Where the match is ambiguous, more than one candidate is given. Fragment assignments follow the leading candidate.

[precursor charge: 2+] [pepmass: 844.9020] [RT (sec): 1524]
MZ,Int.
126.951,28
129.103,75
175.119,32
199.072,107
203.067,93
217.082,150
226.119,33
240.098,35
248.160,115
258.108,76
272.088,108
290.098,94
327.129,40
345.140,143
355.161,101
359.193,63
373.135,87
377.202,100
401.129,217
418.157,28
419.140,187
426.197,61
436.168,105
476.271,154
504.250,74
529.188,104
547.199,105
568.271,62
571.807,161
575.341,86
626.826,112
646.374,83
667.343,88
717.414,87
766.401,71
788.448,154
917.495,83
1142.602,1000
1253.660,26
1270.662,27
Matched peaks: y2 +TK = 248.16; y3 +E = 377.20; y4 +V = 476.27; y5 +V = 575.34; y6 +A = 646.37; y7 +A = 717.41; y8 +A = 788.45; y9 +E = 917.50; y11 +PQ = 1142.60; y11²⁺ = 571.81; y12 +Q = 1270.66; b2 +SD = 203.07; b3 +S = 290.10; b4 +E = 419.14; b5 +Q = 547.20; y1-H2O = 129.10; y3-H2O = 359.19; y12-H2O²⁺ = 626.83; b3-H2O = 272.09; b4-H2O = 401.13; b5-H2O = 529.19; internal SE-H2O = 199.07; internal SE = 217.08; internal QP = 226.12; internal EQ-H2O = 240.10; internal EQ = 258.11; internal SEQ-H2O = 327.13; internal SEQ = 345.14; internal EQP = 355.16; internal PQEA = 426.20; internal PQEAAA = 568.27
Assignment: SDSEQPQEAAAVVETK 99%
Modified residues: none
Chemical formula: C69H113N19O30
Share of listed intensity explained: 88%
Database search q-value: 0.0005
Order not fixed by the main ion series: S1-D2, P6-Q7, T15-K16

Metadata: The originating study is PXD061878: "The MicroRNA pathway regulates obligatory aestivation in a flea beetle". Source species: Psylliodes chrysocephalus. Digestion protease: trypsin. Peptides were fragmented with HCD and the spectra were recorded on Q Exactive.